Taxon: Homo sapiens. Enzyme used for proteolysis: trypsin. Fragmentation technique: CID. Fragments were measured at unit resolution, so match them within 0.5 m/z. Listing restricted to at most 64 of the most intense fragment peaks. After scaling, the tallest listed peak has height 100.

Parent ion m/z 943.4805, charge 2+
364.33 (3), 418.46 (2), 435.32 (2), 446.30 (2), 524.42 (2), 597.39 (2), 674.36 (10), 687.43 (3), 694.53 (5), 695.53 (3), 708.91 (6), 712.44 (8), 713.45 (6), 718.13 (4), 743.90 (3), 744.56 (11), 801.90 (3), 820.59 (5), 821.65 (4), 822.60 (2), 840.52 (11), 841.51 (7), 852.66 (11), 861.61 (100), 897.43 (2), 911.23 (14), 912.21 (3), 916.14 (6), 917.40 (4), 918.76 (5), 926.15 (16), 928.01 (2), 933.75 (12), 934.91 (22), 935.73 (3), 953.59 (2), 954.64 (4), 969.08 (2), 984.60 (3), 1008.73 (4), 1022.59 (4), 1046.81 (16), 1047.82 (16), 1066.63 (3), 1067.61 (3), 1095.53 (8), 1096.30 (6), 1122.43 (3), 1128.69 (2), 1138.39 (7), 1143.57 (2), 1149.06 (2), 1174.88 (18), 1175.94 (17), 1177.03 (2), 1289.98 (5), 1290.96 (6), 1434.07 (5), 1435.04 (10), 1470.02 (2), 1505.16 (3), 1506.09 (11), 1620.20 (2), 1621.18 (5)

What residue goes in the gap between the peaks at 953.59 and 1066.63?
Taking the difference yields 113.04, in agreement with leucine or isoleucine (L/I), residue mass 113.08.

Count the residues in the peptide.
14 residues long.

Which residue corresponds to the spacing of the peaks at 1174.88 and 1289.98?
Here the gap is 115.10, a match for aspartate (D) with its residue mass of 115.03.

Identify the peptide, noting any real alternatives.
[TMTpro]-LTDWILQDGSADTF
Probability correct: 99%

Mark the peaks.
934.91 prec-18^2, 1174.88 b7, 1046.81 b6, 933.75 b5, 840.52 y8, 712.44 y7, 841.51 y8 iso1, 820.59 b4, 1289.98 b8, 1066.63 y10, 364.33 y3-18, 953.59 y9, 418.46 b1, 435.32 y4-18, 597.39 y6